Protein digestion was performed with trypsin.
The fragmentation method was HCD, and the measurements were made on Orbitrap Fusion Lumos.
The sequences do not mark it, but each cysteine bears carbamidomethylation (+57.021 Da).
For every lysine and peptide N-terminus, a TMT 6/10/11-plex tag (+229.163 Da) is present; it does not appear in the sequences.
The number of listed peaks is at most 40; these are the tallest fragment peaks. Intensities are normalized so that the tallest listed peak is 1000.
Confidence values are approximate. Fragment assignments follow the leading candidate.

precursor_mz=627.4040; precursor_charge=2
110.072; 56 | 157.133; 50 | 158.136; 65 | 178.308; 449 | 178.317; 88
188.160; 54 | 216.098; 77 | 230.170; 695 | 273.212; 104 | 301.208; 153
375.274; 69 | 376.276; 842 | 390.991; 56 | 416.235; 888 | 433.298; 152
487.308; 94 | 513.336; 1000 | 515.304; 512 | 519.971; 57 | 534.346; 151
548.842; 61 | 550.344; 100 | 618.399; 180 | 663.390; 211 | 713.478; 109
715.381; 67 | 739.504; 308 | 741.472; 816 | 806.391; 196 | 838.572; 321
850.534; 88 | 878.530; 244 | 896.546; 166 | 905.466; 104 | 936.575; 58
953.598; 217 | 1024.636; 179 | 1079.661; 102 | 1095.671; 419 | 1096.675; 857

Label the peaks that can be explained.
110.072 (imm(H)); 230.170 (intact tag); 273.212 (a(1)); 301.208 (b(1)); 376.276 (y(1)); 416.235 (b(2)); 487.308 (a(3)); 513.336 (y(2)); 515.304 (b(3)); 618.399 (precursor-H2O++); 713.478 (a(5)); 739.504 (y(4)); 741.472 (b(5)); 838.572 (y(5)); 850.534 (a(6)); 878.530 (b(6)); 936.575 (y(6)-NH3); 953.598 (y(6))

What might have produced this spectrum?
ADVLLHK (0.98)

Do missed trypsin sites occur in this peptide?
There are none.

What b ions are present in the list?
b1, b2, b3, b5 and b6.

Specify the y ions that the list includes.
y1, y2, y4, y5 and y6.

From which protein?
PYK10-binding protein 1 (PBP1, O04314), residues 282 to 288 (shared; other genes: 3).